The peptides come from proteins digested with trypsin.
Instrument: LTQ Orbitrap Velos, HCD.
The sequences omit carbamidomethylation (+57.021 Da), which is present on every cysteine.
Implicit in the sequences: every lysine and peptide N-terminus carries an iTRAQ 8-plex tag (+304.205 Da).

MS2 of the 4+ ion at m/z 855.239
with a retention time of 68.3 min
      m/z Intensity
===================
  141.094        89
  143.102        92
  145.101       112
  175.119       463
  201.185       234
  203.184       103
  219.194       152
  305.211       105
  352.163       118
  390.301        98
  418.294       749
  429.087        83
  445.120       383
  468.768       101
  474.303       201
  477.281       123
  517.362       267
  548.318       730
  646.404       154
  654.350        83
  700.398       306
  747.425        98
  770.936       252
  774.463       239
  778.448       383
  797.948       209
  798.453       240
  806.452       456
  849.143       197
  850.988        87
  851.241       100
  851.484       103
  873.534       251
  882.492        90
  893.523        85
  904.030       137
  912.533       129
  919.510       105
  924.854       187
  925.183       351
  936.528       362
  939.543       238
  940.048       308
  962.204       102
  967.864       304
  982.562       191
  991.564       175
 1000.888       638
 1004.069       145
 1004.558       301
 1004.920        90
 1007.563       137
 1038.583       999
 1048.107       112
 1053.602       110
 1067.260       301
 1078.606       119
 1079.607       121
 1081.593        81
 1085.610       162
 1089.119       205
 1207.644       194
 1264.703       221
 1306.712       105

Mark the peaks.
175.119 y1, 474.303 y4, 700.398 y6, 477.281 y8^2, 548.318 y10^2, 747.425 y14^2, 797.948 y15^2, 904.030 y17^2, 939.543 y18^2, 1004.069 y19^2, 1053.602 y20^2, 1089.119 y21^2, 778.448 y22^3, 849.143 y24^3, 924.854 y26^3, 967.864 y27^3, 1000.888 y28^3, 418.294 b1, 517.362 b2, 646.404 b3, 774.463 b4, 873.534 b5, 1085.610 b7, 770.936 b11^2, 806.452 b12^2, 912.533 b14^2, 991.564 b16^2, 1048.107 b17^2, 936.528 y8-17, 468.768 y8-17^2, 1007.563 y9-17, 1078.606 y10-17, 1207.644 y11-17, 1306.712 y12-17, 1264.703 y24-17^2, 982.562 b16-18^2, 390.301 a1, 850.988 parent-17^4, 305.211 tag ion, 798.453 y15^2 iso1, 851.241 parent-17^4 iso1, 851.484 parent-17^4 iso2, 925.183 y26^3 iso1, 940.048 y18^2 iso1, 1004.558 y19^2 iso1, 1079.607 y10-17 iso1

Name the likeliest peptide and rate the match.
LVEQVPDRAVEAVLTGLVEAAPRPEVLSR
Match confidence: 99%

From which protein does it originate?
Telomere length regulation protein TEL2 homolog (Telo2, D3ZQ30, Rattus norvegicus), residues 261 to 289.

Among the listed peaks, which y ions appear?
y1, y4, y6, y8, y10, y14, y15, y17, y18, y19, y20, y21, y22, y24, y26, y27 and y28.